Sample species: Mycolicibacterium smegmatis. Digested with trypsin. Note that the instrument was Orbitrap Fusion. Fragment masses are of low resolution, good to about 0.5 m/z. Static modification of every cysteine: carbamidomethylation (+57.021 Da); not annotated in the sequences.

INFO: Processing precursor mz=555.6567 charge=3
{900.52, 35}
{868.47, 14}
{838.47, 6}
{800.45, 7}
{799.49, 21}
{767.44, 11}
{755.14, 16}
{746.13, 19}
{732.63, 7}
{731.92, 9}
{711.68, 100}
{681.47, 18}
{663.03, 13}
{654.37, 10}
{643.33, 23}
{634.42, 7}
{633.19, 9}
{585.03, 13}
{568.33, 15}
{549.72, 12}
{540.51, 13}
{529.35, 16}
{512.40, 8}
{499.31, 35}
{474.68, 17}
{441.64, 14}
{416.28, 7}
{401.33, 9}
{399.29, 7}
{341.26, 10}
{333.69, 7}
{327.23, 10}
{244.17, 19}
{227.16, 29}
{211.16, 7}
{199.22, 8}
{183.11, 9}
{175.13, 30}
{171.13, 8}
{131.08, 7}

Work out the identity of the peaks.
- y1, 175.13
- y3, 401.33
- y10^2, 585.03
- y12^2, 663.03
- y13^2, 711.68
- y13^3, 474.68
- b2, 244.17
- b3^2, 171.13
- b6, 568.33
- b9^2, 441.64
- b12^2, 633.19
- b14^2, 746.13
- y6-NH3, 767.44
- y7-NH3, 868.47
- b2-NH3, 227.16
- b3 or b7^2, 341.26
- b7 or b13^2, 681.47

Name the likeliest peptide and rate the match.
SRPGVALVTLNRPER, very high, 99%

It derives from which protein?
Enoyl-CoA hydratase (echA12, I7G1B9), residues 15 to 29 (shared; other genes: 1).

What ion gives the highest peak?
The ion at m/z 711.68 is y13^2, corresponding to the last 13 residues (PGVALVTLNRPER), charge 2+.

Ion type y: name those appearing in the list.
y1, y3, y10, y12 and y13.